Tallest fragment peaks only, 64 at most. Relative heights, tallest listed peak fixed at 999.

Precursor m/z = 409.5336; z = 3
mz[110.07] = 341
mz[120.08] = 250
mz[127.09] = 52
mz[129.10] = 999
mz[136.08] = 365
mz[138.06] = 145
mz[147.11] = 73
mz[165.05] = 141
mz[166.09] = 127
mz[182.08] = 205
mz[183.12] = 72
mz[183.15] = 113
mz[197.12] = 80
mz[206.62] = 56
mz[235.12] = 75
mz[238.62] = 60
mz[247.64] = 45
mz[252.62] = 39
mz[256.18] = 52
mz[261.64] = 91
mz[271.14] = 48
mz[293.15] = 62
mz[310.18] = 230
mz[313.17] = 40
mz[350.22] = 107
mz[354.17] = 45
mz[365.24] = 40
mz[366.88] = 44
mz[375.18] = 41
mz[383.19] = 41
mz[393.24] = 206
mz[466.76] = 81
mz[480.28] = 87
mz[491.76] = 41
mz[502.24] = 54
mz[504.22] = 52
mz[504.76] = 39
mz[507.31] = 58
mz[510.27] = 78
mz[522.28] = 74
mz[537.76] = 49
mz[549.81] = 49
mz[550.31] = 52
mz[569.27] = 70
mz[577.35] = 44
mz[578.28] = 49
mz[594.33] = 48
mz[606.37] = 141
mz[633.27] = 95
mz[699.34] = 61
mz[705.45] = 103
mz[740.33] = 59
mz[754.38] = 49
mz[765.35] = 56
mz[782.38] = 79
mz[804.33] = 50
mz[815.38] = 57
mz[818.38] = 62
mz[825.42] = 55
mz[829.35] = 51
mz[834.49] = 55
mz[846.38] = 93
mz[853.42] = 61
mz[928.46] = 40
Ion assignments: y1 at 182.08, y2 at 310.18, y4 at 480.28, y5 at 594.33, y8²⁺ at 504.76, y9²⁺ at 578.28, b3 at 375.18, b4 at 504.22, b4²⁺ at 252.62, b5 at 633.27, b7 at 804.33, y2-NH3 at 293.15, y9-H2O²⁺ at 569.27, b7-CH4SO at 740.33, b8-CH4SO at 853.42, immonium Y at 136.08
Interpretation: AM[+15.9949]REENGLKY [99%]
Mods: oxidation on M2 | Chemical formula: C51H83N15O18S | Bond coverage: 9 of 9 | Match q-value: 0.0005 | From protein: Glutamine synthetase (GLUL, P15104) | Location: 260-269 | Observed mass: 1225.579 Da | Residues whose order the peaks leave open: none

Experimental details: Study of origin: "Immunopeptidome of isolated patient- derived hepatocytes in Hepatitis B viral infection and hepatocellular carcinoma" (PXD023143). The sample analysed here came from Homo sapiens. Recorded for this sample: extract: HLA-I bound peptides (immunoprecipitation). Prep note: protease digestion skipped. Run on Orbitrap Fusion Lumos, fragmented with HCD.